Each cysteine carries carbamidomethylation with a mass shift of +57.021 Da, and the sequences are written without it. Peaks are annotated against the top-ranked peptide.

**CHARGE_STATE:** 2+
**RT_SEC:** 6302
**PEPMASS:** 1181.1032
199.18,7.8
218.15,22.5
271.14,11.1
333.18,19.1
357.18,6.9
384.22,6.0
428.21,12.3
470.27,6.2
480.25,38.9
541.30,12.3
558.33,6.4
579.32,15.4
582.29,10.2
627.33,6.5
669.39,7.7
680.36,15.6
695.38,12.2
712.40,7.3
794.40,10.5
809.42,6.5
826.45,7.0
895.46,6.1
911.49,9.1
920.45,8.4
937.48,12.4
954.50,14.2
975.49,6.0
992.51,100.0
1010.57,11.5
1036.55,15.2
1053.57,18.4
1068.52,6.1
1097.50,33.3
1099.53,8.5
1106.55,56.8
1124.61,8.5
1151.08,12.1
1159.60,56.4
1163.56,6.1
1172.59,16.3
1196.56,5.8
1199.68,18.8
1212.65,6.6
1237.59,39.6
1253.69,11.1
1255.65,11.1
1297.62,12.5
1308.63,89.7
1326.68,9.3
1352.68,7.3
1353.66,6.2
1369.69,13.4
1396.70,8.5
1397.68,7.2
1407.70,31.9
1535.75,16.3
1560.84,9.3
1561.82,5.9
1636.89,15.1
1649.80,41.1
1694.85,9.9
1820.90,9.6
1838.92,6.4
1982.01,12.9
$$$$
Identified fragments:
218.15 y_2 +AK
333.18 y_3 +D
480.25 y_4 +F
579.32 y_5 +V
680.36 y_6 +T
794.40 y_7 +N
895.46 y_8 +T
992.51 y_9 +P
1106.55 y_10 +N
1237.59 y_11 +M
1308.63 y_12 +A
1407.70 y_13 +V
1535.75 y_14 +Q
1649.80 y_15 +N
1820.90 y_16 +K[+43.0058]
541.30 b_6
712.40 b_7 +K[+43.0058]
826.45 b_8 +N
954.50 b_9 +Q
1053.57 b_10 +V
1124.61 b_11 +A
1255.65 b_12 +M
1369.69 b_13 +N
695.38 b_7-NH3
809.42 b_8-NH3
937.48 b_9-NH3
1036.55 b_10-NH3
1099.53 b_21-NH3²⁺
199.18 a_2
1172.59 precursor-NH3²⁺
357.18 internal-IGDA
Best candidate: LIGDAAK[+43.0058]NQVAMNPTNTVFDAK 85%; else [+43.0058]-LIGDAAKNQVAMNPTNTVFDAK 15%
The doubt is over which residue is modified.
Mods: carbamylation on K7; Theoretical neutral mass: 2360.1794 Da; Explained intensity: 65%; Backbone bonds with an ion: 15 of 21; Protein's organism: Homo sapiens

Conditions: The sample originates from Homo sapiens. The method of fragmentation was HCD.